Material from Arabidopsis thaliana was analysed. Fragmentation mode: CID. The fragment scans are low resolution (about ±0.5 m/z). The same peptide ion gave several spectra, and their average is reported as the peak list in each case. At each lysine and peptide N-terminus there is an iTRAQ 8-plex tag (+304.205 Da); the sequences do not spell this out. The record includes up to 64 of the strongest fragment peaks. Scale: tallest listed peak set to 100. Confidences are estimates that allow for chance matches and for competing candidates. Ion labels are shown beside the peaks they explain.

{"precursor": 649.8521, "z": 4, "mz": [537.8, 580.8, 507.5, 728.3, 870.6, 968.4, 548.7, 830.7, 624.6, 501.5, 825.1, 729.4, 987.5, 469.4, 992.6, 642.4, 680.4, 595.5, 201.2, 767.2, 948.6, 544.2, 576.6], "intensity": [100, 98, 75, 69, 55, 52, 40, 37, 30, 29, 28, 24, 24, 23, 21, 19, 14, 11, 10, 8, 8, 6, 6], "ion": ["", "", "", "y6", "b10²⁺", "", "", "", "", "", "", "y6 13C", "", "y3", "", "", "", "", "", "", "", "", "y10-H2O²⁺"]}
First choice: KADLLYNAIEESN[Deamidated]GFFR
Conf.: strong, 90%
PTMs: deamidation on N13
Elemental formula: C104[13C]14H182N28[15N]2O35
Theoretical neutral mass: 2595.3794 Da
Bonds covered: 3 of 16
Protein: Phosphoserine aminotransferase 1, chloroplastic (PSAT1, Q96255)
Organism: Arabidopsis thaliana
Order taken from the database: K1-E10, S12-G14, F15-R17